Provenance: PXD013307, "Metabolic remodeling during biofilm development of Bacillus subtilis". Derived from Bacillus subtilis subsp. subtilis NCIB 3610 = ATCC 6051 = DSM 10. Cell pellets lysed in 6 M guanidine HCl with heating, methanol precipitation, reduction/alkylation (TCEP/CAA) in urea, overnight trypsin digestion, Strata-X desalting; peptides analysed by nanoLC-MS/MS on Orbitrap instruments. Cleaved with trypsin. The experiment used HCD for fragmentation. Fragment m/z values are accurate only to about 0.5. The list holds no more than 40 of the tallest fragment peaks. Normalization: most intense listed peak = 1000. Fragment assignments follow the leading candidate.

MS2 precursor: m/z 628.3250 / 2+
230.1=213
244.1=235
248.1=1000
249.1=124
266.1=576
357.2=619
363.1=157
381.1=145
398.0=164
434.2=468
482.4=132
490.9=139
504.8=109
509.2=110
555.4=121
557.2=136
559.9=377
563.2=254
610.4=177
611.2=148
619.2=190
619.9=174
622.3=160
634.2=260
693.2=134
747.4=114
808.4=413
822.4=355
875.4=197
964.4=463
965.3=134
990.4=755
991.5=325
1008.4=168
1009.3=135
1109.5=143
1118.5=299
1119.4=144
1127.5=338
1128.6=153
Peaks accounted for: y2 248.1, y3 434.2, y4 563.2, y5 634.2, y6 747.4, y7 875.4, y8 990.4, y9 1118.5, y9++ 559.9, b2 266.1, b3 381.1, b4 509.2, b5 622.3, b6 693.2, b7 822.4, b8 1008.4, b8++ 504.8, b9 1109.5, b9++ 555.4, y2-H2O 230.1, b3-H2O 363.1, precursor-H2O++ 619.2, y8 isotope 991.5, b8 isotope 1009.3, y9 isotope 1119.4
Call: HKDQIAEWTK (firm)
Mods: none | Chemical formula: C56H86N16O17 | Mass error: -0.2 ppm | Bonds covered: 9 of 9 | Source protein: Glycine betaine-binding protein OpuAC (opuAC, P46922) | Position in protein: 173-182 | Species: Bacillus subtilis | Precursor neutral mass: 1254.635 Da | Order not shown by the fragments: none